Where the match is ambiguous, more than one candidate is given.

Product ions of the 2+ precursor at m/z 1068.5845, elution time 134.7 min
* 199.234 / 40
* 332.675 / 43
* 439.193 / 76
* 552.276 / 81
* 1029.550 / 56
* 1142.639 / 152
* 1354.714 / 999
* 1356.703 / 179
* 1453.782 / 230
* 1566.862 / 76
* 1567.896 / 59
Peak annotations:
y12 1354.714
y13 1453.782
y10 1142.639
b7-H2O 552.276
y14 1566.862
b6-H2O 439.193
y9 1029.550
Likeliest peptide: EAGAAGLLVPDLPLEETVSVR - 0.90
Molecular formula: C94H158N24O32 | Share of listed intensity explained: 84% | Backbone bonds with an ion: 5 of 20 | Protein match: Uncharacterized protein (CHLRE_12g528700v5, A0A2K3D4M6)

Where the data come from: The sample is from Chlamydomonas reinhardtii. Soluble mating secretome separated by SDS-PAGE, gel slices in-gel digested with trypsin; nanoUPLC C18 reversed-phase, 3-35% acetonitrile gradient, Orbitrap Fusion DDA; Mascot search. Sample details: material: soluble secretome of mating gametes; extract: SDS-PAGE gel slice, tryptic digest. Protease for the digest: trypsin. Measurements were performed with Orbitrap Fusion as the instrument.